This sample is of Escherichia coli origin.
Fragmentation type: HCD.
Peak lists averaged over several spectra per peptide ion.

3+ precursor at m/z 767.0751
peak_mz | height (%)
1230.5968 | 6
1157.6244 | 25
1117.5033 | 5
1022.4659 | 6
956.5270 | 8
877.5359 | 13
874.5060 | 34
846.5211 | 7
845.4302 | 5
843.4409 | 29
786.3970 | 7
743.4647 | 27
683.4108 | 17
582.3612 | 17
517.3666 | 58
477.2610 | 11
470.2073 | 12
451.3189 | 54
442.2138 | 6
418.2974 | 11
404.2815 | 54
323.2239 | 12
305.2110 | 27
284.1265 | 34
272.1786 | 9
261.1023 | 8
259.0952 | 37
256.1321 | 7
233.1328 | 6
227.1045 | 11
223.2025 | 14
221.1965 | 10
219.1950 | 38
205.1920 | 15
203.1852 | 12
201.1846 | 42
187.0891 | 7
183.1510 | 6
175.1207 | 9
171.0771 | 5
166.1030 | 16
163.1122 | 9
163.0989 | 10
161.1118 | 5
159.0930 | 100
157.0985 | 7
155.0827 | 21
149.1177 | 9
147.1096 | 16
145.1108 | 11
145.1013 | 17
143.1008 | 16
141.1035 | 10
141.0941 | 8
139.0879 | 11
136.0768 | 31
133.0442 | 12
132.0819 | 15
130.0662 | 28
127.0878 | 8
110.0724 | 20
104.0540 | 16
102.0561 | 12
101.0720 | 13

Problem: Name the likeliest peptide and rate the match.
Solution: (itraq8)-VLPEMPGEWIC(cam)TMK(itraq8)
Assignment confidence: confident
Could also be: none found

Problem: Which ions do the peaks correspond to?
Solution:
mz,ion
451.32,y1
582.36,y2
683.41,y3
843.44,y4
956.53,y5
404.28,b1
517.37,b2
743.46,b4
874.51,b5
1157.62,b8
846.52,a5
284.13,int(PGE)
470.21,int(PGEW)
102.06,Imm-E
104.05,Imm-M
133.04,Imm-C(cam)
159.09,Imm-W
305.21,cleaved tag

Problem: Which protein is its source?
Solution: Exodeoxyribonuclease 10 (exoX, P0AEK0), residues 88 to 101.

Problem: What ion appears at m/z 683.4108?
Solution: m/z 683.4108 = y3; the last 3 residues (TMK), charge 1+.

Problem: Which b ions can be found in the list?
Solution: b1, b2, b4, b5 and b8.